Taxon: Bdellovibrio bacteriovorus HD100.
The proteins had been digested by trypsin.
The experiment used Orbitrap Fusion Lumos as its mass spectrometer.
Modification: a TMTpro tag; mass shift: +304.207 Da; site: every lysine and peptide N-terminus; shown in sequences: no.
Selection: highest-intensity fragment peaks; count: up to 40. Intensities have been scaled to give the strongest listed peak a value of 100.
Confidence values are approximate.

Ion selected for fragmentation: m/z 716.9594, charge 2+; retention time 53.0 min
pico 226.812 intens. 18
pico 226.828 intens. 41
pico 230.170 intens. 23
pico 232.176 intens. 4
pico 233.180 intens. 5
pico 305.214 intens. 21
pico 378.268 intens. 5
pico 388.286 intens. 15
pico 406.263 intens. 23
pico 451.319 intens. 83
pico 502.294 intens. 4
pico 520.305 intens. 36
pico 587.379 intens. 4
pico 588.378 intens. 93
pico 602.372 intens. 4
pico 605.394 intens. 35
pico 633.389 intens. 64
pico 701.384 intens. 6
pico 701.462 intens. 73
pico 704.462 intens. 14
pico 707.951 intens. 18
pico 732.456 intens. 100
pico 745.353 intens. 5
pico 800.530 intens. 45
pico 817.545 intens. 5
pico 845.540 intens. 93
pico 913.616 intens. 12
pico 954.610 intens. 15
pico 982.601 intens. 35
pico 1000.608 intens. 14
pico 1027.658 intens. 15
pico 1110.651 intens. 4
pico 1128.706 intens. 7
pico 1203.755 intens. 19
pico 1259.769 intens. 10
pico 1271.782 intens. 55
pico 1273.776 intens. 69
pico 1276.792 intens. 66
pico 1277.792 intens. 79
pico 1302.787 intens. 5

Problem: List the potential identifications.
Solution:
  TNIVLHK - confident

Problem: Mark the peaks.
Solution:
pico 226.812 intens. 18 [?]
pico 226.828 intens. 41 [?]
pico 230.170 intens. 23 [?]
pico 232.176 intens. 4 [?]
pico 233.180 intens. 5 [?]
pico 305.214 intens. 21 [intact tag]
pico 378.268 intens. 5 [a1]
pico 388.286 intens. 15 [?]
pico 406.263 intens. 23 [b1]
pico 451.319 intens. 83 [y1]
pico 502.294 intens. 4 [b2-H2O]
pico 520.305 intens. 36 [b2]
pico 587.379 intens. 4 [?]
pico 588.378 intens. 93 [y2]
pico 602.372 intens. 4 [?]
pico 605.394 intens. 35 [a3]
pico 633.389 intens. 64 [b3]
pico 701.384 intens. 6 [?]
pico 701.462 intens. 73 [y3]
pico 704.462 intens. 14 [a4]
pico 707.951 intens. 18 [precursor-H2O++]
pico 732.456 intens. 100 [b4]
pico 745.353 intens. 5 [?]
pico 800.530 intens. 45 [y4]
pico 817.545 intens. 5 [a5]
pico 845.540 intens. 93 [b5]
pico 913.616 intens. 12 [y5]
pico 954.610 intens. 15 [a6]
pico 982.601 intens. 35 [b6]
pico 1000.608 intens. 14 [?]
pico 1027.658 intens. 15 [y6]
pico 1110.651 intens. 4 [?]
pico 1128.706 intens. 7 [?]
pico 1203.755 intens. 19 [?]
pico 1259.769 intens. 10 [?]
pico 1271.782 intens. 55 [?]
pico 1273.776 intens. 69 [?]
pico 1276.792 intens. 66 [?]
pico 1277.792 intens. 79 [?]
pico 1302.787 intens. 5 [?]

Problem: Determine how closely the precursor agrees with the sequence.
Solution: The calculated m/z is 716.9602, so the error is -1.1 ppm.

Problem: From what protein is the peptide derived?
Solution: Pyruvate carboxylase (Bd3861, Q6MGR3), residues 419 to 425.